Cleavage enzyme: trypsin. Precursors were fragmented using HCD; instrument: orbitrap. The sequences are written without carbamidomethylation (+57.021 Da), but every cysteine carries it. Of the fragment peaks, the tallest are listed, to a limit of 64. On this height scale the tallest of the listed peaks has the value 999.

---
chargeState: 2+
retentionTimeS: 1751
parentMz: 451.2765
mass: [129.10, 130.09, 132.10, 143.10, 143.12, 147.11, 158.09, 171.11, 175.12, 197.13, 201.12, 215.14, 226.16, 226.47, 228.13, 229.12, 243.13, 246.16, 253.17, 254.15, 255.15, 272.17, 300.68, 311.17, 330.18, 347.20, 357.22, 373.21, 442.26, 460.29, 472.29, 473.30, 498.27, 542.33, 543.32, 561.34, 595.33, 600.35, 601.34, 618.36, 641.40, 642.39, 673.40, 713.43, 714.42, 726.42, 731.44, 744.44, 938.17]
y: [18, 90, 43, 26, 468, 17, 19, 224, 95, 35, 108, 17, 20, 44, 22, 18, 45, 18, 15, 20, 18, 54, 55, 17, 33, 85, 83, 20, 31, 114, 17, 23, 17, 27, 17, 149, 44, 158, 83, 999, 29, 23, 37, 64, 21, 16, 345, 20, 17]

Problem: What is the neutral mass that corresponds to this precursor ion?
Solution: It comes to 900.538 Da, via (m/z − 1.00728) × 2.

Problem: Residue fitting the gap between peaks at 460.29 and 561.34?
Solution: Observed difference: 101.05. Matching residue: threonine (T). Residue mass: 101.05.

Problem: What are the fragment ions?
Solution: y6 = 618.36 | a2 = 143.12 | y7 = 731.44 | b2 = 171.11 | y6-H2O = 600.35 | y5 = 561.34 | y4 = 460.29 | y1 = 175.12 | y3 = 347.20 | y7-H2O^2+ = 357.22 | y7-H2O = 713.43 | y6-H2O^2+ = 300.68 | y5-H2O^2+ = 272.17 | internal TI-H2O = 197.13 | y3-NH3 = 330.18 | b5 = 442.26 | internal GTIT = 373.21 | y1-NH3 = 158.09 | y2 = 246.16 | y5-H2O = 543.32 | internal TI = 215.14

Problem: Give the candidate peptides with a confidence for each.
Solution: GLIGTITAR
ID confidence: confident

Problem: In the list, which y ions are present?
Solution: y1, y2, y3, y4, y5, y6 and y7.

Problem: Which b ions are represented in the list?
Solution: b2 and b5.

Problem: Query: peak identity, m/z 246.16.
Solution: The signal at m/z 246.16 is annotated y2: the last 2 residues (AR), charge 1+.